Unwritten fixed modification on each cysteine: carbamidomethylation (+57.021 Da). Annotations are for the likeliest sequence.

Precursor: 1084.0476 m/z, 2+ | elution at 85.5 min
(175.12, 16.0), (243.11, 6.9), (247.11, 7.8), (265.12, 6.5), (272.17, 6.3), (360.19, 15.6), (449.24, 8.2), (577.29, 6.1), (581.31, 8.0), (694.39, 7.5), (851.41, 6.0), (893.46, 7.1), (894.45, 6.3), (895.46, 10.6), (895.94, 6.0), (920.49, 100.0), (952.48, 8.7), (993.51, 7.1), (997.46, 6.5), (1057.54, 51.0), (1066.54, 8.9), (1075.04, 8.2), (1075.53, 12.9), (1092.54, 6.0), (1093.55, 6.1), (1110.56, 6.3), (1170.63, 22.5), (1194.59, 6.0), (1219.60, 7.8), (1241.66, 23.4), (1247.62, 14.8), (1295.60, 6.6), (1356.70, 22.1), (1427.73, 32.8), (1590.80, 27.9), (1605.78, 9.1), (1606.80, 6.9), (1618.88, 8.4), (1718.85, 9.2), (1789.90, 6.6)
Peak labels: {"y1 +R": 175.12, "y5": 581.31, "y6 +I": 694.39, "y8 +PE": 920.49, "y9 +H": 1057.54, "y10 +L": 1170.63, "y11 +A": 1241.66, "y12 +D": 1356.70, "y13 +A": 1427.73, "y14 +Y": 1590.80, "y15 +Q": 1718.85, "y16 +A": 1789.90, "y16^2": 895.46, "b2 +YT": 265.12, "b4 +LA": 449.24, "b5 +Q": 577.29, "b9": 997.46, "b10 +L": 1110.56, "b11 +H": 1247.62, "y15-17^2": 851.41, "y18-18^2": 993.51, "b2-18": 247.11, "b3-18": 360.19, "b10-18": 1092.54, "parent-18^2": 1075.04, "parent-17^2": 1075.53, "b10-18 13C": 1093.55}
First choice: YTLAQYADALHPEIFSTAR - confident, 99%
Theoretical neutral mass: 2166.0746 Da
Matched intensity: 83%
From protein: 5'-nucleotidase domain-containing protein 2 (NT5DC2, Q9H857)
Protein positions: 76-94
Taxon: Homo sapiens
Precursor neutral mass: 2166.081 Da
Specificity: one end was not made by the enzyme
Order not shown by the fragments: Y1-T2, P12-E13, F15-A18

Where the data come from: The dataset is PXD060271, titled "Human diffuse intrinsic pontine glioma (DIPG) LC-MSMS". Organism: Homo sapiens. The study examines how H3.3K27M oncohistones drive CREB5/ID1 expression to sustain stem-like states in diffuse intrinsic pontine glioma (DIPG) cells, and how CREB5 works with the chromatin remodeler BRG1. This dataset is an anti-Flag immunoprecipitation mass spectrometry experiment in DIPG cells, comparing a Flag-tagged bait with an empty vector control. The sample: material: cells; extract: anti-Flag immunoprecipitation. The proteins underwent trypsin digestion. Mass spectrometer Q Exactive HF, fragmentation HCD.